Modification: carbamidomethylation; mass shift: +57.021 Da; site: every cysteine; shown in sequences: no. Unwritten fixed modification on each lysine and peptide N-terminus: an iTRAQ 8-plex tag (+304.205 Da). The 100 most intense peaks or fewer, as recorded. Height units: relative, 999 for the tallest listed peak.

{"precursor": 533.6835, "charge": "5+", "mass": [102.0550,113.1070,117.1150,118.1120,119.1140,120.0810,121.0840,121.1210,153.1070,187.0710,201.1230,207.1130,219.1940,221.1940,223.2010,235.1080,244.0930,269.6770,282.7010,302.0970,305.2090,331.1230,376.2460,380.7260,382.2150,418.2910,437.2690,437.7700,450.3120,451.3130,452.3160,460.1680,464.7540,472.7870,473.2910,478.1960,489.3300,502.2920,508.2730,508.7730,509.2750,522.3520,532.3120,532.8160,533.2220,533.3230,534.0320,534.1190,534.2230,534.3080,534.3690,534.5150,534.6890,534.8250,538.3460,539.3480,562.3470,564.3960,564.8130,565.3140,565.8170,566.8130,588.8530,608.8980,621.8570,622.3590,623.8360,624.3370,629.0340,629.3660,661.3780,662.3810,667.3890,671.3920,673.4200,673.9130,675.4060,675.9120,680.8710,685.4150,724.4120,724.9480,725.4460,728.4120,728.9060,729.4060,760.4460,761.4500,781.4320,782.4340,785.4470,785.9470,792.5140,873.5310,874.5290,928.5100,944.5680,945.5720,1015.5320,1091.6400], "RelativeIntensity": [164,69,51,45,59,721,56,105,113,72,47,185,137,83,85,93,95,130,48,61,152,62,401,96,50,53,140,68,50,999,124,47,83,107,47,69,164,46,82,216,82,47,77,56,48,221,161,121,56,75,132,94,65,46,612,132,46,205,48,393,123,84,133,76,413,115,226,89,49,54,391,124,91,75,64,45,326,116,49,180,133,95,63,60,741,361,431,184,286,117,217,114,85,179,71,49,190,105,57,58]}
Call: AIGDVLAFSAGDEVSFGGESK [99%]
Modified residues: only the fixed ones
Elemental formula: C104[13C]14H186N28[15N]2O39
Calculated monoisotopic mass: 2663.3904 Da
Error: -3.5 ppm
Matched intensity: 42%
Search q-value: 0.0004
Protein match: Ribosomal protein (PTTT1_LOCUS25626, A0A8J9X2Z5)
Residues: 12-32
Species: Phaeodactylum tricornutum
Neutral mass: 2663.381 Da
Order not shown by the fragments: G3-D4, S9-V14
Annotated peaks:
| m/z | ion |
|---|---|
| 451.3130 | y1 |
| 538.3460 | y2 |
| 269.6770 | y2++ |
| 667.3890 | y3 |
| 724.4120 | y4 |
| 781.4320 | y5 |
| 928.5100 | y6 |
| 464.7540 | y6++ |
| 1015.5320 | y7 |
| 508.2730 | y7++ |
| 376.2460 | b1 |
| 489.3300 | b2 |
| 661.3780 | b4 |
| 760.4460 | b5 |
| 873.5310 | b6 |
| 944.5680 | b7 |
| 1091.6400 | b8 |
| 382.2150 | y5-H2O++ |
| 244.0930 | int AGD |
| 302.0970 | int GDE |
| 331.1230 | int SAGD |
| 102.0550 | Imm-E |
| 305.2090 | intact tag |
| 113.1070 | tag reporter |
| 117.1150 | tag reporter |
| 118.1120 | tag reporter |
| 119.1140 | tag reporter |
| 121.1210 | tag reporter |
| 452.3160 | y1 iso1 |
| 539.3480 | y2 iso1 |
| 662.3810 | b4 iso1 |
| 761.4500 | b5 iso1 |
| 782.4340 | y5 iso1 |
| 874.5290 | b6 iso1 |
| 945.5720 | b7 iso1 |

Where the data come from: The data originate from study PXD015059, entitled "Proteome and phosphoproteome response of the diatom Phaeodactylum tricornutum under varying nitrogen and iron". The sample is from Phaeodactylum tricornutum. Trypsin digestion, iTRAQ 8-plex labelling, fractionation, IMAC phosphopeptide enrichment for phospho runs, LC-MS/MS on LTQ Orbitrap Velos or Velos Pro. Experimental condition: material: cells. enzyme=trypsin. The measurements were made on LTQ Orbitrap Velos.